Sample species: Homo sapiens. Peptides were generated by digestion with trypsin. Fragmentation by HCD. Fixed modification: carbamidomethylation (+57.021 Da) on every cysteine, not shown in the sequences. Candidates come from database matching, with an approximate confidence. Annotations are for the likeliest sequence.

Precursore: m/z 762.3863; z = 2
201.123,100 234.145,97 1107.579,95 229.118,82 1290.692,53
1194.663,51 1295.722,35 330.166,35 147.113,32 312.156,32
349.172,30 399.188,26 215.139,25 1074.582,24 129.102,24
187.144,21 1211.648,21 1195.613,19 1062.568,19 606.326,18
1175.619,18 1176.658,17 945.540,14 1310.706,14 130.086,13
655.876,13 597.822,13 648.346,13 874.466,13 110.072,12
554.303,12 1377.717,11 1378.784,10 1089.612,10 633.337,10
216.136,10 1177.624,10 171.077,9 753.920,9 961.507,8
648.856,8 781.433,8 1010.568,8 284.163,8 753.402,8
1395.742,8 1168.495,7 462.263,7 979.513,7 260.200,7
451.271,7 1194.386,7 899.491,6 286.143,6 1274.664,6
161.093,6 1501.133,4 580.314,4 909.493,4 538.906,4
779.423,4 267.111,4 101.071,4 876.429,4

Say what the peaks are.
101.071 (imm Q), 129.102 (y1-H2O), 130.086 (y1-NH3), 147.113 (y1), 187.144 (LT-CO internal), 201.123 (a2), 215.139 (LT internal), 216.136 (y2-H2O), 229.118 (b2), 234.145 (y2), 286.143 (TSP internal), 312.156 (b3-H2O), 330.166 (b3), 349.172 (y3), 399.188 (b4-H2O), 462.263 (y4), 554.303 (y9++), 781.433 (y6), 909.493 (y7), 1107.579 (y9), 1175.619 (b10)

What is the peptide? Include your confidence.
DLTSPTQRYIDSK
Reliability: 99%

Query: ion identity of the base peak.
Ion a2 is the peak at m/z 201.123: the first 2 residues (DL), charge 1+, minus CO.